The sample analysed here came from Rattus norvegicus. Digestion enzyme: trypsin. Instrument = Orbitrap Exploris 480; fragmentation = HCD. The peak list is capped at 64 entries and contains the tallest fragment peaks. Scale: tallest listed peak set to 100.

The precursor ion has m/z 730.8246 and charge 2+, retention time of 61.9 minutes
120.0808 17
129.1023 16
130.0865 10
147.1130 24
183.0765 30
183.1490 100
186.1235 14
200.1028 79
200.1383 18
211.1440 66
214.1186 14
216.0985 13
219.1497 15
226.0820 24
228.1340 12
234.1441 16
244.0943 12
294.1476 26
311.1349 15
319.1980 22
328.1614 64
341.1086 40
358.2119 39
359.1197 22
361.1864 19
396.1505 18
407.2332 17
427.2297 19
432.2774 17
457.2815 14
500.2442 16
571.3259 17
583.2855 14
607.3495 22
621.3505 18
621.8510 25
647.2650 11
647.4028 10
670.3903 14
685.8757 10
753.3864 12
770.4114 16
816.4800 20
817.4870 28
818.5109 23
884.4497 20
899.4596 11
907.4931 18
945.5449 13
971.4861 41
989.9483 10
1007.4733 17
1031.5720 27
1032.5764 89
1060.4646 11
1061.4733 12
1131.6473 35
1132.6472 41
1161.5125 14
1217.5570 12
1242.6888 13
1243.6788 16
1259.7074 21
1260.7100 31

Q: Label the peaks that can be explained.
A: {"y8": 971.4861, "b3-18": 341.1086, "y2": 294.1476, "y1": 147.1130, "b2-18": 226.0820, "y5": 607.3495, "b3": 359.1197, "y7": 884.4497, "y8-64": 907.4931, "y3": 407.2332, "y1-18": 129.1023, "y6": 770.4114, "a2": 216.0985, "y10": 1217.5570, "b2": 244.0943, "y6-17": 753.3864, "y1-17": 130.0865}

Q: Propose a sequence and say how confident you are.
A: ENDMSNYSLLM(+15.99)K, confident, 99%
Further peaks fit a co-eluting peptide: AQQVSQGLDVLTAK, charge 2, m/z 729.40; its peaks: b2 200.1028, y3 319.1980, b3 328.1614, b4 427.2297, y8 816.4800, y10 1031.5720